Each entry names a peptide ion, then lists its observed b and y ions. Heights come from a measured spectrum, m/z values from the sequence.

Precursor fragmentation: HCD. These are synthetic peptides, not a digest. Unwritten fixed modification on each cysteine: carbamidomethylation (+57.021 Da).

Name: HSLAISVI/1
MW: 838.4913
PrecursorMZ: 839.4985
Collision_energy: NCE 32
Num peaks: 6
225.098 62 b2
338.182 41 b3
409.219 100 b4
522.303 68 b5
609.336 26 b6
708.404 23 b7

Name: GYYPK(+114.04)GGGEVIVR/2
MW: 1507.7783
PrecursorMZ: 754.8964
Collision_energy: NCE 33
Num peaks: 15
175.119 4 y1
221.092 4 b2
274.187 1 y2
384.155 1 b3
387.271 1 y3
486.340 2 y4
514.796 8 y9++
563.322 100 y10++
644.854 13 y11++
672.404 1 y6
729.425 5 y7
786.447 33 y8
1028.585 9 y9
1125.637 32 y10
1288.701 1 y11

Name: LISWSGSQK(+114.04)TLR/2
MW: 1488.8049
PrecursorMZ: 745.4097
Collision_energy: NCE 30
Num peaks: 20
175.119 11 y1
227.175 28 b2
288.203 3 y2
314.207 15 b3
389.251 10 y3
423.743 2 y6++
452.254 2 y7++
495.770 16 y8++
500.287 1 b4
587.319 3 b5
588.810 15 y9++
631.389 9 y4
632.326 35 y10++
688.868 8 y11++
759.447 8 y5
846.479 14 y6
903.501 60 y7
990.533 100 y8
1176.612 21 y9
1263.644 70 y10

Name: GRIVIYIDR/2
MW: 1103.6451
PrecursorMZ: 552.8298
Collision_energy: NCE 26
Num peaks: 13
175.119 83 y1
214.130 16 b2
290.146 3 y2
403.230 3 y3
426.282 3 b4
539.366 8 b5
566.293 14 y4
679.377 20 y5
702.430 9 b6
778.446 17 y6
815.514 8 b7
891.530 33 y7
930.541 100 b8